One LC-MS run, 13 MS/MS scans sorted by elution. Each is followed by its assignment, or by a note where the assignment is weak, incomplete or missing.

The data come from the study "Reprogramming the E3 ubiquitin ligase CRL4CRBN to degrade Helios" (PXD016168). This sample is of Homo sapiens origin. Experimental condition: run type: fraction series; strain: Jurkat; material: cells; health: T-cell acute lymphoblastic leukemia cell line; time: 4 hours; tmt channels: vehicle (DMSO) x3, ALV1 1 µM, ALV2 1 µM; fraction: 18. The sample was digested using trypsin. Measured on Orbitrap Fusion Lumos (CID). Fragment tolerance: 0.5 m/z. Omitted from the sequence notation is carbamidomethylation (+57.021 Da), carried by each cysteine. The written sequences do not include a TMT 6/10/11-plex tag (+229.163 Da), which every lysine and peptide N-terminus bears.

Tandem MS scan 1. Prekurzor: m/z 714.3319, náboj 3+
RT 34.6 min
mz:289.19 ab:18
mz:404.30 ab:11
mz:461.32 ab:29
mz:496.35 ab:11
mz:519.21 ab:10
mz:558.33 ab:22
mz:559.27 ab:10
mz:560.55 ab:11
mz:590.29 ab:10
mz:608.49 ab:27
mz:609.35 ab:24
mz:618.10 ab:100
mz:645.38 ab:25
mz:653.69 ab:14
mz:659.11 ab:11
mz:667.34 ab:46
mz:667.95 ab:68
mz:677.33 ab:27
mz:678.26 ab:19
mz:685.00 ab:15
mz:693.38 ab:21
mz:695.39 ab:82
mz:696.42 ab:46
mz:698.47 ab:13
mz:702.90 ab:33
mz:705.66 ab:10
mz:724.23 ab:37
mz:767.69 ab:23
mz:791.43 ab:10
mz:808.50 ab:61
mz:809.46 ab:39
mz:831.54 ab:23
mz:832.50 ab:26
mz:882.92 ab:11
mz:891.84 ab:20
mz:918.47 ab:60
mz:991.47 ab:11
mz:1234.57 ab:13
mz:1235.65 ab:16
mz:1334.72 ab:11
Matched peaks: 289.19 -> y2 +NR; 461.32 -> y4 +TA; 608.49 -> y5 +M(+15.99); 695.39 -> y6 +S; 808.50 -> y7 +I; 558.33 -> b3 +QEA; 645.38 -> b4 +S; 831.54 -> b6 +AD; 991.47 -> b7 +C; 496.35 -> b7^2; 560.55 -> b8^2 +Q; 1234.57 -> b9 +D; 618.10 -> b9^2; 667.34 -> b10^2 +V; 724.23 -> b11^2 +I; 767.69 -> b12^2 +S; 590.29 -> y5-H2O; 677.33 -> y6-H2O; 791.43 -> y7-NH3; 698.47 -> b5-H2O; 559.27 -> b3 iso1; 696.42 -> y6 iso1; 809.46 -> y7 iso1
Shortlist:
  QEASADCQDVISM(+15.99)TANR (confidence 0.99)
Elemental formula: C81[13C]4H142N25[15N]O34S2
Bonds covered: 11 of 16

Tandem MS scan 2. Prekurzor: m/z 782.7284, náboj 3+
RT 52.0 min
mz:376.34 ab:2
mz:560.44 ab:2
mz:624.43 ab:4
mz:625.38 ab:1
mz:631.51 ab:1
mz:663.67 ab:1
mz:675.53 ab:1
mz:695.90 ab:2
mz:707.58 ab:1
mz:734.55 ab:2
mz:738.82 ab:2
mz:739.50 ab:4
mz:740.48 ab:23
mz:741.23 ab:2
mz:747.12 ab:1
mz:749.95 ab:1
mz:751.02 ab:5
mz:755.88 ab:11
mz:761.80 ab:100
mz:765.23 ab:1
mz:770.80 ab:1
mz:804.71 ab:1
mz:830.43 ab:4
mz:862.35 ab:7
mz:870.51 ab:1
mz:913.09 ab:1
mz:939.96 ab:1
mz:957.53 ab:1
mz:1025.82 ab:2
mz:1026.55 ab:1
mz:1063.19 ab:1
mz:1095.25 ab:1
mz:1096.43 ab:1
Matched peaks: 624.43 -> y3 +TM(+15.99)K; 739.50 -> y4 +D; 862.35 -> b14^2; 625.38 -> y3 iso1
Shortlist:
  GRPMVISSGM(+15.99)QSMDTM(+15.99)K (confidence 0.45)
  GRPM(+15.99)VISSGMQSMDTM(+15.99)K (confidence 0.45)
Too few site-determining ions to place the modification firmly.

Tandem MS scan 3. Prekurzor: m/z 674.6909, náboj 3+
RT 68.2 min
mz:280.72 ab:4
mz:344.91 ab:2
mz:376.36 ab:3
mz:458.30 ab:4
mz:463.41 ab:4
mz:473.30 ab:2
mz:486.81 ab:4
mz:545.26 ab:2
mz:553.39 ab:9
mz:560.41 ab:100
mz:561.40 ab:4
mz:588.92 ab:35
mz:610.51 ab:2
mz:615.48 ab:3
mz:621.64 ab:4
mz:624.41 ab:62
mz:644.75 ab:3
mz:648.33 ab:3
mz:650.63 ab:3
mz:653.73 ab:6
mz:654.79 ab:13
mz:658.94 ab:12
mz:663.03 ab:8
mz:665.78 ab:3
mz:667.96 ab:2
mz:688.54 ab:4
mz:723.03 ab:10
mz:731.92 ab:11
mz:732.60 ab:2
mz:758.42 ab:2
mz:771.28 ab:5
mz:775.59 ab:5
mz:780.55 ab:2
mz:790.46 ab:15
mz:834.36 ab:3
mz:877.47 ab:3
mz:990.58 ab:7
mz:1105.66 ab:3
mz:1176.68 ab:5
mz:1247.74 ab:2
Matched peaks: 376.36 -> y1 +K; 463.41 -> y2 +S; 560.41 -> y3 +P; 280.72 -> y3^2; 688.54 -> y4 +Q; 344.91 -> y4^2; 775.59 -> y5 +S; 790.46 -> b5; 877.47 -> b6 +S; 990.58 -> b7 +L; 1105.66 -> b8 +D; 553.39 -> b8^2; 1176.68 -> b9 +A; 588.92 -> b9^2; 1247.74 -> b10 +A; 624.41 -> b10^2; 667.96 -> b11^2 +S; 731.92 -> b12^2 +Q; 780.55 -> b13^2 +P; 758.42 -> y5-NH3; 486.81 -> b7-H2O^2; 615.48 -> b10-H2O^2; 658.94 -> b11-H2O^2; 723.03 -> b12-H2O^2; 561.40 -> y3 iso1
Shortlist:
  DM(+15.99)QGLSLDAASQPSK (confidence 0.99)
Elemental formula: C79[13C]8H146N20[15N]2O30S
Bonds covered: 10 of 14

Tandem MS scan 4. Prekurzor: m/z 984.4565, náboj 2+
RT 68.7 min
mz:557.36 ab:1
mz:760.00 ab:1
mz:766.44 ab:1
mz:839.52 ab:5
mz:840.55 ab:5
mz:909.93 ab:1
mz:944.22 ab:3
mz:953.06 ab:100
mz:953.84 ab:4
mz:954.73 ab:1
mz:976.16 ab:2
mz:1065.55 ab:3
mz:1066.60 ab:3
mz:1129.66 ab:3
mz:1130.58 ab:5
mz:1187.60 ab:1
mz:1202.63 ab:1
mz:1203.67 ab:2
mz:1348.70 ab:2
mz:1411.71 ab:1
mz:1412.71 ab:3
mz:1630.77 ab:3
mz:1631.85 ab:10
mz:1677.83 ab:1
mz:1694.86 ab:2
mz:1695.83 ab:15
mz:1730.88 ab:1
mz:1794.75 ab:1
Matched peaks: 557.36 -> y5; 839.52 -> y8 +GPQ; 766.44 -> b4; 1129.66 -> b7 +SFE; 1411.71 -> b10 +GPQ; 1694.86 -> b13 +PAD
Shortlist:
  EM(+15.99)MESFEGPQPADVR (confidence 0.45)
  EMM(+15.99)ESFEGPQPADVR (confidence 0.45)
Too few site-determining ions to place the modification firmly.

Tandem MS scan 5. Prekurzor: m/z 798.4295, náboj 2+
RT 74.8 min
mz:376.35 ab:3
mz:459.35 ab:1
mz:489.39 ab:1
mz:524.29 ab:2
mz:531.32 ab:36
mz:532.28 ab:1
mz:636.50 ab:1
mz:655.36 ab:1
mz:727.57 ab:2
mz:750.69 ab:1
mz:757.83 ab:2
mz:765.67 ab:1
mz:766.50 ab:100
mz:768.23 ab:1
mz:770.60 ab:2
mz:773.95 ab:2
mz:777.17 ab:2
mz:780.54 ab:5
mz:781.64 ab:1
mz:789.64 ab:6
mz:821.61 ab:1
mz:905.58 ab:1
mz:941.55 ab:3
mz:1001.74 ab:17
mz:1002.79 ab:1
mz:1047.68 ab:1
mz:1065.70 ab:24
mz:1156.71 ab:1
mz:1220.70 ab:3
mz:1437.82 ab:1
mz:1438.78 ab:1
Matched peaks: 376.35 -> y1 +K; 489.39 -> y2 +I; 636.50 -> y3 +F; 1065.70 -> y7; 531.32 -> b3 +EGD; 789.64 -> parent-H2O^2; 532.28 -> b3 iso1
Shortlist:
  EGDPM(+15.99)ANFIK (confidence 0.99)
Elemental formula: C65[13C]8H116N14[15N]2O21S
Bonds covered: 4 of 9

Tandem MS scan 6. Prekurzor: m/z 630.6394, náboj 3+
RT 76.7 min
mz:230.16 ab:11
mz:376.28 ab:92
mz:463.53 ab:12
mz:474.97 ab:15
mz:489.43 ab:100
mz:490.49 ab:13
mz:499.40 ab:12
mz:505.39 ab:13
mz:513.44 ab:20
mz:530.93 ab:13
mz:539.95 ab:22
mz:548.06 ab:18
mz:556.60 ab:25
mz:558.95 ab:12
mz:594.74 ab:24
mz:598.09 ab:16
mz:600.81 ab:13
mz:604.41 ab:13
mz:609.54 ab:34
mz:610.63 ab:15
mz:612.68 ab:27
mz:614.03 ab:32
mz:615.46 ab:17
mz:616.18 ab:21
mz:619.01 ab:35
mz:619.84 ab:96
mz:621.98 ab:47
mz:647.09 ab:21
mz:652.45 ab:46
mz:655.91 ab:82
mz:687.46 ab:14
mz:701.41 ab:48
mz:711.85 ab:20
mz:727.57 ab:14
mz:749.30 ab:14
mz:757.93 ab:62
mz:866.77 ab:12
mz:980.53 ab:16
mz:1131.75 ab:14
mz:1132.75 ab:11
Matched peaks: 376.28 -> y1 +K; 489.43 -> y2 +L; 652.45 -> y3 +Y; 539.95 -> b7^2; 619.84 -> b8^2 +C; 701.41 -> b9^2 +Y; 757.93 -> b10^2 +L; 530.93 -> b7-H2O^2; 490.49 -> y2 iso1
Shortlist:
  IEDM(+15.99)DDNCYLK (confidence 0.90)
Elemental formula: C74[13C]8H130N16[15N]2O28S2
Bonds covered: 4 of 10

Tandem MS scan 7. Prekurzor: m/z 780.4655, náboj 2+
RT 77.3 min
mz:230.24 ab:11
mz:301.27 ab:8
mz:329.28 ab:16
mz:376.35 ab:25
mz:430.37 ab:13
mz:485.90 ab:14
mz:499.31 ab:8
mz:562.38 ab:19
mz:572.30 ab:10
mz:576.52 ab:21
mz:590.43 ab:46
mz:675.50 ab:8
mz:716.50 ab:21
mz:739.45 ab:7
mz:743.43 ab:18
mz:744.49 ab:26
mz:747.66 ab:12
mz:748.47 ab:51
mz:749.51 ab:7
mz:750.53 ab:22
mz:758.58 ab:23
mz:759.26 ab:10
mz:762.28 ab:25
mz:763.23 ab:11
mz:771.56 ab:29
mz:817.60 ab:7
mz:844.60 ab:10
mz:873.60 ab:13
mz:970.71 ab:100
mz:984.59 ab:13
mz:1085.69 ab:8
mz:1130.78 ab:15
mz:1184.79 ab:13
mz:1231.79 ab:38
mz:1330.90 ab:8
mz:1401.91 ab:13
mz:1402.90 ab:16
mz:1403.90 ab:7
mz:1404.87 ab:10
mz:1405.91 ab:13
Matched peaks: 376.35 -> y1 +K; 576.52 -> y3 +TV; 675.50 -> y4 +V; 873.60 -> y6 +PT; 970.71 -> y7 +P; 485.90 -> y7^2; 1130.78 -> y8 +C; 1231.79 -> y9 +T; 329.28 -> b1 +V; 430.37 -> b2 +T; 590.43 -> b3 +C; 984.59 -> b7; 1085.69 -> b8 +T; 1184.79 -> b9 +V; 758.58 -> y5-H2O; 572.30 -> b3-H2O; 301.27 -> a1; 562.38 -> a3; 771.56 -> parent-H2O^2
Shortlist:
  VTCPPTVTVK (confidence 0.99)
Elemental formula: C64[13C]8H124N14[15N]2O19S
Bonds covered: 8 of 9

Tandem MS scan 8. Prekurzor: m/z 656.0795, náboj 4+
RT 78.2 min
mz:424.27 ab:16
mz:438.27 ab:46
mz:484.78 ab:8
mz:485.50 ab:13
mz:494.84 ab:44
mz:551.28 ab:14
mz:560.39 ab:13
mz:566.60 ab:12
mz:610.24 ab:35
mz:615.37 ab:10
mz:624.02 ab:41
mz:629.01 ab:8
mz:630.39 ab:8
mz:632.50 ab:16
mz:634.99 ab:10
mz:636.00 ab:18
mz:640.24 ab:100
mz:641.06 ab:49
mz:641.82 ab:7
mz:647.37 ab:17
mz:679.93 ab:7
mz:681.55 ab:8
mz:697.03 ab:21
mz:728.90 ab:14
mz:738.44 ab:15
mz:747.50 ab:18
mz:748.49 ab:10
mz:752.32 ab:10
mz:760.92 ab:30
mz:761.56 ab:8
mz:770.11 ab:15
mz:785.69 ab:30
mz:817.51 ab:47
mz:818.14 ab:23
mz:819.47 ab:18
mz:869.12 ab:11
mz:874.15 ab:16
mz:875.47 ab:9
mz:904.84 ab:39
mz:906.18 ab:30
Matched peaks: 632.50 -> y10^2; 697.03 -> y11^2 +E; 760.92 -> y12^2 +Q; 817.51 -> y13^2 +L; 874.15 -> y14^2 +L; 629.01 -> y15^3 +H; 738.44 -> b4; 875.47 -> b5 +H; 438.27 -> b5^2; 494.84 -> b6^2 +L; 551.28 -> b7^2 +L; 615.37 -> b8^2 +Q; 679.93 -> b9^2 +E
Shortlist:
  CSTCHLLQETAFQRPQLM(+15.99)R (confidence 0.90)
Elemental formula: C107[13C]4H182N33[15N]O33S3
Bonds covered: 6 of 18

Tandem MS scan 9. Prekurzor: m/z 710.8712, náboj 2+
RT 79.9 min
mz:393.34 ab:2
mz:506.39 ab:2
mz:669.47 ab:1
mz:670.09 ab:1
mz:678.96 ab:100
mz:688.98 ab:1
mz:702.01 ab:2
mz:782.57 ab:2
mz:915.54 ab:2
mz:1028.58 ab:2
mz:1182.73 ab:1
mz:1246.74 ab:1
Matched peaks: 393.34 -> b1 +Y; 506.39 -> b2 +L; 669.47 -> b3 +Y; 782.57 -> b4 +L; 1246.74 -> b8; 702.01 -> parent-H2O^2
Shortlist:
  YLYLSTM(+15.99)ER (confidence 0.90)
Elemental formula: C61[13C]4H102N13[15N]O19S
Bonds covered: 5 of 8

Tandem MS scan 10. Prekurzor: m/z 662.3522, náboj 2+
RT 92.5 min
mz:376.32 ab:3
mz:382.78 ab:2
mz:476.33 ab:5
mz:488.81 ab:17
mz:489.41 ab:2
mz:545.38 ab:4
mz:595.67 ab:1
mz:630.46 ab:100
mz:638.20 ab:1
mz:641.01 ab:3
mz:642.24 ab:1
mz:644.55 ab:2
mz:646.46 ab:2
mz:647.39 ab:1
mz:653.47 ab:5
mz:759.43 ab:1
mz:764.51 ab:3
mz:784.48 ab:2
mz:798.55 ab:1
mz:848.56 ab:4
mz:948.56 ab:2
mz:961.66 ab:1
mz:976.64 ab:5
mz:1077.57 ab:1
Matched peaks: 848.56 -> y8; 476.33 -> b2 +MD; 653.47 -> parent-H2O^2
Shortlist:
  MDGLLM(+15.99)VSGR (confidence 0.90)
Elemental formula: C52[13C]4H99N14[15N]O17S2
Bonds covered: 1 of 9

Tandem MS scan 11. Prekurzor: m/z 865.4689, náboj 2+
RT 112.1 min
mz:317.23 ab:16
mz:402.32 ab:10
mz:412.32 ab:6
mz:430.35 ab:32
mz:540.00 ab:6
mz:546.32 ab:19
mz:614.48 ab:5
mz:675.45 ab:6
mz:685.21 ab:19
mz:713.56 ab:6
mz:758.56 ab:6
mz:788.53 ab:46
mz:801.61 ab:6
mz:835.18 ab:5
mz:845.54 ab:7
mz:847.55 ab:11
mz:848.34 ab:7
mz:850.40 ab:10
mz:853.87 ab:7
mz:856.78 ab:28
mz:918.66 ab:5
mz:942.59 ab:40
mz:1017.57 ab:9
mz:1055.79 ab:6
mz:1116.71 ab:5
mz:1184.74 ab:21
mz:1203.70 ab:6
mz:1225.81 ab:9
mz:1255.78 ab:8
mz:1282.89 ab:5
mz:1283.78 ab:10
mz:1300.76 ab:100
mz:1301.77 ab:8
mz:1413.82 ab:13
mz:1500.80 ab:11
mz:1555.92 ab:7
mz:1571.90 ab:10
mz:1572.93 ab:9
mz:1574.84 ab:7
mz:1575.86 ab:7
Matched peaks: 546.32 -> y5; 675.45 -> y6 +E; 788.53 -> y7 +I; 1017.57 -> y9 +ND; 1116.71 -> y10 +V; 1203.70 -> y11 +S; 1300.76 -> y12 +P; 1413.82 -> y13 +L; 317.23 -> b1 +S; 430.35 -> b2 +L; 614.48 -> b4 +PS; 713.56 -> b5 +V; 942.59 -> b7 +ND; 1055.79 -> b8 +I; 1184.74 -> b9 +E; 1255.78 -> b10 +A; 1555.92 -> b13 +SVN; 1283.78 -> y12-NH3; 412.32 -> b2-H2O; 402.32 -> a2; 856.78 -> parent-H2O^2; 1301.77 -> y12 iso1
Shortlist:
  SLPSVNDIEASVNR (confidence 0.99)
Elemental formula: C70[13C]4H125N20[15N]O26
Bonds covered: 10 of 13

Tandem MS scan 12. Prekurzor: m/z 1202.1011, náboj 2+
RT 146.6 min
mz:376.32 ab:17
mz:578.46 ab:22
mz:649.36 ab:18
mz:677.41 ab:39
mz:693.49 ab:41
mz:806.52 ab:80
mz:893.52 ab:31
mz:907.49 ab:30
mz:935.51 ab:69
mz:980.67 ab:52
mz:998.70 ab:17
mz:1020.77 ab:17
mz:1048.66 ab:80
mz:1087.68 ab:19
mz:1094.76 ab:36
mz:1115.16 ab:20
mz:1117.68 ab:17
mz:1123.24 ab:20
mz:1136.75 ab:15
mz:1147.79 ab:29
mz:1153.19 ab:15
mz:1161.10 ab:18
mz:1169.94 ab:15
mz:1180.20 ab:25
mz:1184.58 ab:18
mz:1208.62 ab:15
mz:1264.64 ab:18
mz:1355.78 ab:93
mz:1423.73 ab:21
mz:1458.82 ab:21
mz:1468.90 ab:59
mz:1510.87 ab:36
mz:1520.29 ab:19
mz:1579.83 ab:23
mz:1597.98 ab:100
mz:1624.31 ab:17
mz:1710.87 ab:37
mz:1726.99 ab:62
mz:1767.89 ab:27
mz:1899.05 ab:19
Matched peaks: 376.32 -> y1 +K; 693.49 -> y4 +GME; 893.52 -> y6 +SL; 980.67 -> y7 +S; 1094.76 -> y8 +N; 1355.78 -> y10 +CT; 1468.90 -> y11 +L; 1597.98 -> y12 +E; 1726.99 -> y13 +E; 578.46 -> b4; 677.41 -> b5 +V; 935.51 -> b7 +EE; 1048.66 -> b8 +L; 1208.62 -> b9 +C; 1423.73 -> b11 +TN; 1510.87 -> b12 +S; 1710.87 -> b14 +SL; 1767.89 -> b15 +G; 1899.05 -> b16 +M; 649.36 -> a5; 907.49 -> a7; 1020.77 -> a8; 806.52 -> y5 or b6; 1579.83 -> b13-H2O or y12-H2O
Shortlist:
  GFGSVEELCTNSSLGMEK (confidence 0.99)
Elemental formula: C96[13C]8H169N23[15N]2O35S2
Bonds covered: 13 of 17

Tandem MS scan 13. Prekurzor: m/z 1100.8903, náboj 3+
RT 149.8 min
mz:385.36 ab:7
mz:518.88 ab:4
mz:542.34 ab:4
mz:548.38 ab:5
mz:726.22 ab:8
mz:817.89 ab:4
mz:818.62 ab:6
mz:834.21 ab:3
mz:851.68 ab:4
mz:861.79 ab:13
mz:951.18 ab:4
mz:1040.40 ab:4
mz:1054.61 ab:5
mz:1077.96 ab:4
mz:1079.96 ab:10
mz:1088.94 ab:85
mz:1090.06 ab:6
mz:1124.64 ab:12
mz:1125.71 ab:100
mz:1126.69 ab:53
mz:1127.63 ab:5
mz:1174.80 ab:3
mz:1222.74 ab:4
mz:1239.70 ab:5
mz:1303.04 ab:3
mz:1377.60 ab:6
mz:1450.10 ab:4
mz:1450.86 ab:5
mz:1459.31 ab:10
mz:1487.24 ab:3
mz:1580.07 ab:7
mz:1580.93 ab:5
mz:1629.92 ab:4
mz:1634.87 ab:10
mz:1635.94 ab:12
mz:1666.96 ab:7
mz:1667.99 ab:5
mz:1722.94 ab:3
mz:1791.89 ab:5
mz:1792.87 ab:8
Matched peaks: 385.36 -> y3 +PIR; 548.38 -> y4 +Y; 851.68 -> y7 +TAM; 1239.70 -> y10 +PYQ; 1450.86 -> y12 +PN; 726.22 -> y12^2; 1634.87 -> y14 +PS; 817.89 -> y14^2; 861.79 -> y15^2 +S; 1040.40 -> y18^2 +PPY; 1088.94 -> y19^2 +P; 1174.80 -> y21^2 +TA; 1054.61 -> b8; 1125.71 -> b9 +A; 1580.07 -> b13; 1666.96 -> b14 +S; 834.21 -> b14^2; 1126.69 -> b9 iso1; 1580.93 -> b13 iso1; 1635.94 -> y14 iso1; 1667.99 -> b14 iso1
Shortlist:
  VPPTQSNTAPPPYSPSPNPYQTAMYPIR (confidence 0.90)
Elemental formula: C147[13C]4H227N36[15N]O44S
Bonds covered: 11 of 27